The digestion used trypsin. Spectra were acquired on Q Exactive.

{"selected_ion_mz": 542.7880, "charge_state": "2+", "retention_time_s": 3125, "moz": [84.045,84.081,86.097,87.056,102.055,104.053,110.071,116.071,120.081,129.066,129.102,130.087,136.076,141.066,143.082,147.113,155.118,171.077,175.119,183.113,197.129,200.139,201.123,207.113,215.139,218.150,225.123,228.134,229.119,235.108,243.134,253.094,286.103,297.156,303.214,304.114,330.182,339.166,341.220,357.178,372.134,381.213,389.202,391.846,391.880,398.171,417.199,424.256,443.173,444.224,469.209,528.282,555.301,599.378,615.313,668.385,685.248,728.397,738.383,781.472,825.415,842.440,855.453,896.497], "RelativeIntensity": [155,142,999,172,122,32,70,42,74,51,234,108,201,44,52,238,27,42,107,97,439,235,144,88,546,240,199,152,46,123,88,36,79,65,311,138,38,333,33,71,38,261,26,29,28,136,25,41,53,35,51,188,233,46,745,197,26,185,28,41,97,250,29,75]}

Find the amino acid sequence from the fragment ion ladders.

Taking the precursor at m/z 542.7880 with its charge of 2+, we get a neutral mass of 1083.561 Da.

y series, C-terminal residue first, counted from water plus a proton (19.018):
y1 147.113: +128.095 = K
y2 218.150: +71.037 = A
y3 381.213: +163.063 = Y
y4 528.282: +147.069 = F
y5 615.313: +87.031 = S
y6 728.397: +113.084 = L/I
y7 842.440: +114.043 = N
Subtract the last y ion from the whole peptide (MH+): 242.13 = possibly E + L/I, or K + N (order not shown)

Starting from a proton (1.007), the b series reads from the N-terminus:
b2 243.134: +242.127 = possibly E + L/I, or K + N (order not shown)
b3 357.178: +114.044 = N

That gives <gap 242.127>NLSFYAK; these steps do not settle the rest. L stands for leucine or isoleucine, which have the same mass.

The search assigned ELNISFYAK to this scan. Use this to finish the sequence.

Gap 242.127 -> EL (242.127)
The peptide's calculated mass is 1083.560 Da.

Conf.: very high
Ion assignments: 84.045 = imm(E-H2O) | 84.081 = imm(K-NH3) | 86.097 = imm(L/I) | 87.056 = imm(N) | 102.055 = a1 | 120.081 = imm(F) | 129.102 = y1-H2O | 130.087 = y1-NH3 | 136.076 = imm(Y) | 147.113 = y1 | 200.139 = y2-H2O | 201.123 = y2-NH3 | 207.113 = int(SF-CO) | 215.139 = a2 | 218.150 = y2 | 225.123 = b2-H2O | 228.134 = int(LN) | 235.108 = int(SF) | 243.134 = b2 | 339.166 = b3-H2O | 341.220 = int(LNI) | 357.178 = b3 | 381.213 = y3 | 398.171 = int(SFY) | 469.209 = int(SFYA) | 528.282 = y4 | 615.313 = y5 | 728.397 = y6 | 825.415 = y7-NH3 | 842.440 = y7